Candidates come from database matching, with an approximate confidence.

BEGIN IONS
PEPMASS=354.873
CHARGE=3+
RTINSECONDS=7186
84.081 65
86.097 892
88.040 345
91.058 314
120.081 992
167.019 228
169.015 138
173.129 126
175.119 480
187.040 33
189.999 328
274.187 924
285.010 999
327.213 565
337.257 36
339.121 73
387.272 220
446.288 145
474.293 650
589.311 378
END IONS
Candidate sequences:
1) RLGFDSLVR | near certain, 99%
Molecular formula: C47H79N15O13
Explained intensity: 60%
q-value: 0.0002
Protein: Imidazole glycerol phosphate synthase subunit HisH (hisH, Q88R44)
Taxon: Pseudomonas putida
Stretches of unproven order: R1-G3, F4-D5
Marked peaks: 175.119 y1, 274.187 y2, 387.272 y3, 327.213 b3, 589.311 b5, 86.097 imm(L/I), 88.040 imm(D), 120.081 imm(F)

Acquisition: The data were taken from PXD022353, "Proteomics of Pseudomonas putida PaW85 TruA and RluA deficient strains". Derived from Pseudomonas putida KT2440. For digestion, trypsin was used. Mass spectrometer used: LTQ Orbitrap XL.